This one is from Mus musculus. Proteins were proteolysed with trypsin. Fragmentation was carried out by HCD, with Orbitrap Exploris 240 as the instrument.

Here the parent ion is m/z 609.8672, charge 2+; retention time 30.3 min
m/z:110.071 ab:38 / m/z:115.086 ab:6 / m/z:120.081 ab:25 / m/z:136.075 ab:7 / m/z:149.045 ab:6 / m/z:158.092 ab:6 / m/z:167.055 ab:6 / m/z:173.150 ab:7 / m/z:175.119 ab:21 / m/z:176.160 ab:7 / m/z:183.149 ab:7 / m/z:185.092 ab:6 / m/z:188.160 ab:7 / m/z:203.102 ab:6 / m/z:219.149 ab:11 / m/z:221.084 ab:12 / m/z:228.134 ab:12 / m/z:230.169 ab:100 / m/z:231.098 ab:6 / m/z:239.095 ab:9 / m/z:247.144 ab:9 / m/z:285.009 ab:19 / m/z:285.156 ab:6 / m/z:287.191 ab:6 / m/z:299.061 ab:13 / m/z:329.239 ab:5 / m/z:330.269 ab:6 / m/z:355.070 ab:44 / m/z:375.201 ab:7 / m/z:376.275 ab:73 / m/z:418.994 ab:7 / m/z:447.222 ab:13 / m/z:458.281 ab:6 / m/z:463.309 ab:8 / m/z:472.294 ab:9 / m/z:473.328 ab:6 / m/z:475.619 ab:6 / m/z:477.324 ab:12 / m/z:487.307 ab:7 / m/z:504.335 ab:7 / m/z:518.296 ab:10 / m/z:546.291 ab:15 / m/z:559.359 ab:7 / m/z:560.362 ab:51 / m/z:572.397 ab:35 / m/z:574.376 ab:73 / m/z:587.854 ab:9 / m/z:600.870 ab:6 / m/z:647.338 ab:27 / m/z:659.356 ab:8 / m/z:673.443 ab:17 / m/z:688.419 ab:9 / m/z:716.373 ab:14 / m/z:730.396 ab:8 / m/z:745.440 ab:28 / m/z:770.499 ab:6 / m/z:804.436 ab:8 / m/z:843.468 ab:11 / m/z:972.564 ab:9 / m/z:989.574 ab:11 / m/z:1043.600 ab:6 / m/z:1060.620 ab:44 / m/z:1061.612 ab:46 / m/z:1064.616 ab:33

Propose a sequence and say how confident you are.
(tmt)-GC(cam)VTPVK(tmt)
Confidence: fairly high, 95%

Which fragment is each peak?
mz,ion
230.17,tag ion
376.28,y(1)+
572.40,y(3)+
647.34,b(4)+
673.44,y(4)+
546.29,b(3)+
447.22,b(2)+
518.30,a(3)+
287.19,b(1)+

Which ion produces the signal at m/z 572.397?
m/z 572.397 is identified as y(3)+, representing the last 3 residues (PVK), charge 1+.

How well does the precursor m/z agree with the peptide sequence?
Using the theoretical m/z of 609.8677, one obtains an error of -0.8 ppm.

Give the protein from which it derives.
Cathepsin 8 (Cts8, Q9JI81), residues 124 to 130; number of other genes with the same peptide: 1.